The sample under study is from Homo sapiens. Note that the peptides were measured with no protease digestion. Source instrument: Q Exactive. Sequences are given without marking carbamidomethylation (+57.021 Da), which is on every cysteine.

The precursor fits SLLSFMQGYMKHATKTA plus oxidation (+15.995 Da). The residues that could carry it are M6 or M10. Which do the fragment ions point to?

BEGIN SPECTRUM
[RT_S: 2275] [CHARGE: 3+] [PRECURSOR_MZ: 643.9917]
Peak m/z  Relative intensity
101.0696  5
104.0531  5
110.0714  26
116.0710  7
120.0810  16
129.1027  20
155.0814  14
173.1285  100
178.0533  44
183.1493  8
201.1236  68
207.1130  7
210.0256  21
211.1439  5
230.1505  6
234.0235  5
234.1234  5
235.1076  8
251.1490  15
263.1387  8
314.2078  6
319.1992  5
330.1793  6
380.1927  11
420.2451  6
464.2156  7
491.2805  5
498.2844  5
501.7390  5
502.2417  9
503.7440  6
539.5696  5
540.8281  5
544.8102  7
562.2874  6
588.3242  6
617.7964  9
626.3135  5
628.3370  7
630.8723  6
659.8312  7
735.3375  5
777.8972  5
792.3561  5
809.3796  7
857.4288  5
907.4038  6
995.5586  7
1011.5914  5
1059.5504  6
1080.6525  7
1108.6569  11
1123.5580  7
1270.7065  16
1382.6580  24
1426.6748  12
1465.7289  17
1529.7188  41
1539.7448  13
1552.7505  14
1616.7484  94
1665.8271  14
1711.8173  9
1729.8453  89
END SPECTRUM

M10, not M6, is consistent with y10²⁺ at 562.2874, y11²⁺ at 626.3135 and y10 at 1123.5580. Position of the modification: M10. Written out: SLLSFMQGYM(ox)KHATKTA.

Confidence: very high, 99%
Marked peaks:
immonium Q	101.0696
immonium M	104.0531
immonium H	110.0714
immonium F	120.0810
a2	173.1285
b2	201.1236
int(SF-CO)	207.1130
int(TK)	230.1505
int(SF)	235.1076
b3	314.2078
y3	319.1992
y4	420.2451
y5	491.2805
y10²⁺	562.2874
y11-NH3²⁺	617.7964
y11²⁺	626.3135
y6	628.3370
y10	1123.5580
y12	1382.6580
y13-CH4SO	1465.7289
y13	1529.7188
y14-CH4SO	1552.7505
y14	1616.7484
y15-H2O	1711.8173
y15	1729.8453